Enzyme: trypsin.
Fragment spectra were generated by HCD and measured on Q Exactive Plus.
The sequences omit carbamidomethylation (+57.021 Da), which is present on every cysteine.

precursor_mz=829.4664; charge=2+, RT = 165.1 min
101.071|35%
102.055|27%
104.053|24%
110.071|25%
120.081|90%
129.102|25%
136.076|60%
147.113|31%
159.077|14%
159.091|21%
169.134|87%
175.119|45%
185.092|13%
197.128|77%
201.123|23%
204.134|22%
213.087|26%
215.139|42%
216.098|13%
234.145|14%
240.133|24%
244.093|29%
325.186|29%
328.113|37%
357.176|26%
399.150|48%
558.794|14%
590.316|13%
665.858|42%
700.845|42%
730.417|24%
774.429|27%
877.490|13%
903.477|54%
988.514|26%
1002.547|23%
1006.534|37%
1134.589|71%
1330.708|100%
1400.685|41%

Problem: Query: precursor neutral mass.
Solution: M = (m/z − 1.00728) × 2 = 1656.918 Da.

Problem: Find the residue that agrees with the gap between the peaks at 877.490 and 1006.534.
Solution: The gap equals 129.044 and corresponds to threonine (T) with formylation, which has a residue mass of 129.043.

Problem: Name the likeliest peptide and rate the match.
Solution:
- ITIPVQT[+27.9949]FSNLQIR (probable)

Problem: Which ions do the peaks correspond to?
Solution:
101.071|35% immonium Q
102.055|27% none
104.053|24% none
110.071|25% none
120.081|90% immonium F
129.102|25% none
136.076|60% none
147.113|31% none
159.077|14% none
159.091|21% none
169.134|87% none
175.119|45% y1
185.092|13% none
197.128|77% b2-H2O
201.123|23% none
204.134|22% none
213.087|26% none
215.139|42% b2
216.098|13% none
234.145|14% none
240.133|24% none
244.093|29% none
325.186|29% int(PVQ)
328.113|37% none
357.176|26% int(VQT[+27.9949])
399.150|48% none
558.794|14% y9-H2O++
590.316|13% none
665.858|42% y11++
700.845|42% none
730.417|24% y6
774.429|27% none
877.490|13% y7
903.477|54% none
988.514|26% y8-H2O
1002.547|23% none
1006.534|37% y8
1134.589|71% y9
1330.708|100% y11
1400.685|41% none

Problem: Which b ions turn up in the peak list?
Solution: b2.

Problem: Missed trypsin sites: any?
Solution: No.

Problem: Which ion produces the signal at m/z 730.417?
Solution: Peak at m/z 730.417, assigned y6: the last 6 residues (SNLQIR), charge 1+.

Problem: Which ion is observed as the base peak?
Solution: Identity of m/z 1330.708: y11 - the last 11 residues (PVQTFSNLQIR), charge 1+.